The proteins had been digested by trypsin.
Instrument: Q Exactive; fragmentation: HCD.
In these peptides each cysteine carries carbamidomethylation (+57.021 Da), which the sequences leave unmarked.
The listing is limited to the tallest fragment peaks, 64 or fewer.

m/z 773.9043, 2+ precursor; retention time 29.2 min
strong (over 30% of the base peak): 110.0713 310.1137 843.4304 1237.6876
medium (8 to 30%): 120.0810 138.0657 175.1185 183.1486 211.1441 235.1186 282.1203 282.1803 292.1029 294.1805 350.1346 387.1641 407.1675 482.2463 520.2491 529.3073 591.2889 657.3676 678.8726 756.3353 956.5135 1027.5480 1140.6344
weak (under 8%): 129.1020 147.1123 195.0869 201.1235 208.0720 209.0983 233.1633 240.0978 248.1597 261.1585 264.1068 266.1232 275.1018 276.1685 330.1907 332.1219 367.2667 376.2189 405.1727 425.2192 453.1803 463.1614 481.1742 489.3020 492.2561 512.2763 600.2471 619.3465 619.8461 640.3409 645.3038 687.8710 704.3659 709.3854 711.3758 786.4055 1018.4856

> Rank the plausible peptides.
DGHPLAIGEQPGSLR
How sure: confident

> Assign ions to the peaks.
y12 at 1237.6876, b3 at 310.1137, Imm-H at 110.0713, y8 at 843.4304, y10 at 1027.5480, b3-18 at 292.1029, y9 at 956.5135, y5 at 529.3073, b6 at 591.2889, b5 at 520.2491, internal PLA at 282.1803, y11 at 1140.6344, y6 at 657.3676, internal PL-28 at 183.1486, a3 at 282.1203, y13-18^2+ at 678.8726, b4 at 407.1675, y1 at 175.1185, internal HP at 235.1186, internal PL at 211.1441, b7 at 704.3659, y7 at 786.4055, y12^2+ M+1 at 619.8461, a5 at 492.2561, y12^2+ at 619.3465, y13^2+ at 687.8710, y5-17 at 512.2763, y6-17 at 640.3409, internal GH at 195.0869, internal SL at 201.1235, b10 at 1018.4856

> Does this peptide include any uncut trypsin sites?
None were missed.